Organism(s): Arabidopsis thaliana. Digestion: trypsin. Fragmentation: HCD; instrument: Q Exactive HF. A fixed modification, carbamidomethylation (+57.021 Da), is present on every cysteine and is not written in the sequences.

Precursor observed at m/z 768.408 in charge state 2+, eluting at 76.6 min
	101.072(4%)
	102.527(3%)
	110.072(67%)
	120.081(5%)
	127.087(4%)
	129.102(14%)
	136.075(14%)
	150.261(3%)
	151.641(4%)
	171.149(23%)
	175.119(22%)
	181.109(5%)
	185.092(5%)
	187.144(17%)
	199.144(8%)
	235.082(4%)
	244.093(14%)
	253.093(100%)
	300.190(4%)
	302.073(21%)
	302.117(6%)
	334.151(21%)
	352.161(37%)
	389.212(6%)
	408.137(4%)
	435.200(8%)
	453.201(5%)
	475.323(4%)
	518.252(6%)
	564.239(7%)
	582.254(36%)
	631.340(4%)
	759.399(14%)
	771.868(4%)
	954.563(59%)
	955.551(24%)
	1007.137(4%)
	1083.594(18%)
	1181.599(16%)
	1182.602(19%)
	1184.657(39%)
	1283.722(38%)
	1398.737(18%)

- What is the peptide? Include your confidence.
  HDVTEPLLIEVDR
ID confidence: 99%

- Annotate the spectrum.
  imm. H = 110.072; y1 = 175.119; b2-H2O = 235.082; b2 = 253.093; b3-H2O = 334.151; b3 = 352.161; y3 = 389.212; b4-H2O = 435.200; b4 = 453.201; y4 = 518.252; b5-H2O = 564.239; b5 = 582.254; y5 = 631.340; parent-H2O++ = 759.399; y8 = 954.563; y9 = 1083.594; y10 = 1184.657; y11 = 1283.722; y12 = 1398.737

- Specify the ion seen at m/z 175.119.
  The peak at m/z 175.119 comes from y1, that is, the last residue (R), charge 1+.

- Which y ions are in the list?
  y1, y3, y4, y5, y8, y9, y10, y11 and y12.